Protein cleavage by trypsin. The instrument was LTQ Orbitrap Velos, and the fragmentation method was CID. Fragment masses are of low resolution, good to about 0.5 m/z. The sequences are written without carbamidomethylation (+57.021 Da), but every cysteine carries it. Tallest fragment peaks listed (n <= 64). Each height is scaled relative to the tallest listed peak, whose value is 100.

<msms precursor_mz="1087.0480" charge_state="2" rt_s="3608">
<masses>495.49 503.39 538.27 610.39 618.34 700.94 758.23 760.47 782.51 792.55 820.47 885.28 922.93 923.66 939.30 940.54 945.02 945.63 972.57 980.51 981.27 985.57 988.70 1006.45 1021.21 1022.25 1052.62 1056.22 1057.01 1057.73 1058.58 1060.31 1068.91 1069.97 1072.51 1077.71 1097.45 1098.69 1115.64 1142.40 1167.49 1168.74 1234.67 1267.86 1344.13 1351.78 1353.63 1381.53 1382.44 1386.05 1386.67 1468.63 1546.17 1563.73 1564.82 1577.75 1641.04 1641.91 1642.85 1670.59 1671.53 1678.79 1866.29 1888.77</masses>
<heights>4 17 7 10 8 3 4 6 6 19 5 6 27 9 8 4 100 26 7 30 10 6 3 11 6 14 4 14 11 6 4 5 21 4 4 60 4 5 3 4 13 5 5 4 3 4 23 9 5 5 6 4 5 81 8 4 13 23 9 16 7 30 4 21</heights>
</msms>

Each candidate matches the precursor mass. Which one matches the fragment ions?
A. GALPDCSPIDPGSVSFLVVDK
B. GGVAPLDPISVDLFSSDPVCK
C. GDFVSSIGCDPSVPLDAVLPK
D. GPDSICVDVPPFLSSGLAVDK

Final answer: B, GGVAPLDPISVDLFSSDPVCK.

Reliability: very high
Identified fragments: y17 2+ = 945.02, y14 = 1563.73, prec-H2O 2+ = 1077.71, y18 2+ = 980.51, y15 = 1678.79, y12 = 1353.63, y17 = 1888.77, a9 or y7 = 792.55, y4 = 503.39, b17 = 1670.59, y10 = 1167.49, b11 = 1006.45, b7 = 610.39, b14 = 1381.53, y14 13C = 1564.82, y8 = 939.30, y5 = 618.34, b17 13C = 1671.53, y14 2+ = 782.51, b9 = 820.47, b13 = 1234.67, b14 13C = 1382.44, b6 = 495.49, b15 = 1468.63, y9 = 1052.62, b11-H2O = 988.70